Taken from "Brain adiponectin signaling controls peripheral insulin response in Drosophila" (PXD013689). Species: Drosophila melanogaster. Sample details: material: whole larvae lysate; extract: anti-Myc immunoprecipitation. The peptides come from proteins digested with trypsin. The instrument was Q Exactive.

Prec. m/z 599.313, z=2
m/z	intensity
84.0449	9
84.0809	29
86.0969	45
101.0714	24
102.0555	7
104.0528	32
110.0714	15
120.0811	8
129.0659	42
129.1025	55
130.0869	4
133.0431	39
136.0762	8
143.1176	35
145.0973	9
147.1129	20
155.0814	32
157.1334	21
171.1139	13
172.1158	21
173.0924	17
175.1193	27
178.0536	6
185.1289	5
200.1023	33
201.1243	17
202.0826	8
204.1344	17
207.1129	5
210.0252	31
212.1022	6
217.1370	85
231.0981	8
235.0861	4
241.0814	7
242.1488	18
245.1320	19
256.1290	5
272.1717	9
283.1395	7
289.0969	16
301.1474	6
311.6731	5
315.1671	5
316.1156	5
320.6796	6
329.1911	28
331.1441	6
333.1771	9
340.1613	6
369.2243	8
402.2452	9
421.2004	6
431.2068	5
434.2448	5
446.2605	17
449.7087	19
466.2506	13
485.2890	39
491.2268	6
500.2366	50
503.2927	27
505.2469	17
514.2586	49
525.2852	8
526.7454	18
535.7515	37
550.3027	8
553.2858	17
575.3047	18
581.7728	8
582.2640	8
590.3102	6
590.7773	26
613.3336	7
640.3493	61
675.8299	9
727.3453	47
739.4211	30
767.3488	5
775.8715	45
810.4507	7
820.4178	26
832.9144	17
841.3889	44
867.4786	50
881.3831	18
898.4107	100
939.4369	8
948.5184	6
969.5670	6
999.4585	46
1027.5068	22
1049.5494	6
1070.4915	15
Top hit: GLC(+57.02)GAVHTGVAR (firm, 99%)
Intensity explained: 28%
Bonds covered: 8 of 11
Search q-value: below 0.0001
Protein: ATP synthase subunit gamma, mitochondrial (ATPsyngamma, O01666)
Residues: 103-114
Protein's organism: Drosophila melanogaster
Residues the ladder does not order: G1-L2, G9-A11
Ion assignments: 86.0969 -> imm L/I | 110.0714 -> imm H | 133.0431 -> imm C(cam) | 143.1176 -> a2 | 171.1139 -> b2 | 175.1193 -> y1 | 289.0969 -> internal C(+57.02)GA | 311.6731 -> y6-H2O^2 | 320.6796 -> y6^2 | 331.1441 -> b3 | 402.2452 -> y4 | 434.2448 -> y9^2 | 485.2890 -> y5-H2O | 503.2927 -> y5 | 505.2469 -> y10-H2O^2 | 514.2586 -> y10^2 | 590.3102 -> parent-H2O^2 | 640.3493 -> y6 | 739.4211 -> y7 | 810.4507 -> y8 | 867.4786 -> y9 | 1027.5068 -> y10